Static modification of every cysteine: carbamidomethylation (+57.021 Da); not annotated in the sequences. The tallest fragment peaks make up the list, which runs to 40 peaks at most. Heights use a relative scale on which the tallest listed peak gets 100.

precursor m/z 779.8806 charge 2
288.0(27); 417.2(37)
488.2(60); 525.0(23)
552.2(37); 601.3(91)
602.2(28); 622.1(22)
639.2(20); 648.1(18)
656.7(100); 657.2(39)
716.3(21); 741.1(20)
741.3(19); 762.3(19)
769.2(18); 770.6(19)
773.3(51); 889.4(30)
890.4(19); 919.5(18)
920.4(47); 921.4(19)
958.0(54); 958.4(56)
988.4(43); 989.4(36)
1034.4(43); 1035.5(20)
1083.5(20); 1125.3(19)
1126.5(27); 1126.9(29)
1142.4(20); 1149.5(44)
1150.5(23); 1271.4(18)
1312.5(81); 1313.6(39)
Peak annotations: y2 288.0, y3 417.2, y4 488.2, y5 601.3, y6 716.3, y7 773.3, y8 920.4, y9 1034.4, y10 1149.5, y11 1312.5, y11++ 656.7, b4 525.0, b5 639.2, b8 958.4, b10 1142.4, b11 1271.4, b5-NH3 622.1, b6-NH3 769.2, b10-NH3 1125.3, p-H2O++ 770.6, y5 M+1 602.2, y8 M+1 921.4, y9 M+1 1035.5, y10 M+1 1150.5, y11 M+1 1313.6
Putative peptide: FVYDNFGDIAEIR
ID confidence: high
PTMs: none
Elemental formula: C72H103N17O22
Calculated mass: 1557.7464 Da
Precursor mass error: +0.2 ppm
Bonds covered: 10 of 12
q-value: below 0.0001
Stretches of unproven order: F1-V2, I12-R13

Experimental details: The origin of the sample is Rhizobium cf. leguminosarum. The study examines how Rhizobium leguminosarum metabolises sulfoquinovose by comparing whole-cell proteomes of cultures grown with and without sulfoquinovose. Five biological replicates per growth condition were analysed by label-free quantification. Sample conditions: material: whole cell lysate; treatment: sulfoquinovose. Proteins were cut into peptides with trypsin. For these measurements the instrument was LTQ Orbitrap Elite and fragmentation was done by CID. The fragment scans are low resolution (about ±0.5 m/z).